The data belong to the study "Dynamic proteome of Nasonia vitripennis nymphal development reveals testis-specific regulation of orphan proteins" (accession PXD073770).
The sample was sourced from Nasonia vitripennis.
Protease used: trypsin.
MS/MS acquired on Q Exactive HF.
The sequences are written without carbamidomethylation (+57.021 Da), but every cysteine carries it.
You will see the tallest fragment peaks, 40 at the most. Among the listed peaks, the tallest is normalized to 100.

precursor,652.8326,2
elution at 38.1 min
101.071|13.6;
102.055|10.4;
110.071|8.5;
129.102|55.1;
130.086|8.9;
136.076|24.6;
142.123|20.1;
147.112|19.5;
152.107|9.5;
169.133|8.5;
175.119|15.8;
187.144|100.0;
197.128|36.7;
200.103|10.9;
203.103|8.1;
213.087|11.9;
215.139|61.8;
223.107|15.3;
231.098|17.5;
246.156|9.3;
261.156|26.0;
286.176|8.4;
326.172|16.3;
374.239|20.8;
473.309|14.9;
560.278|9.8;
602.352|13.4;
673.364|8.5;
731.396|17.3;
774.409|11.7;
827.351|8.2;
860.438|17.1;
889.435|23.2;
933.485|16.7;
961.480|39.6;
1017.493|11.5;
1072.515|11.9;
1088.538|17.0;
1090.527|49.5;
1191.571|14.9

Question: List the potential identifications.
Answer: LTETEEEVLNK
Confidence: 99%

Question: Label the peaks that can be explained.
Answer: 147.112 is y1; 261.156 is y2; 374.239 is y3; 473.309 is y4; 602.352 is y5; 731.396 is y6; 860.438 is y7; 961.480 is y8; 1090.527 is y9; 1191.571 is y10; 215.139 is b2; 129.102 is y1-H2O; 130.086 is y1-NH3; 1072.515 is y9-H2O; 197.128 is b2-H2O; 326.172 is b3-H2O; 187.144 is a2; 203.103 is internal TE-CO; 213.087 is internal TE-H2O; 231.098 is internal TE; 102.055 is immonium E
Probably mixed in: TLAQDTLEANAR/2 at m/z 651.84, with 175.119 is y1; 246.156 is y2; 286.176 is b3; 560.278 is y5; 673.364 is y6; 774.409 is y7; 889.435 is y8; 1017.493 is y9; 1088.538 is y10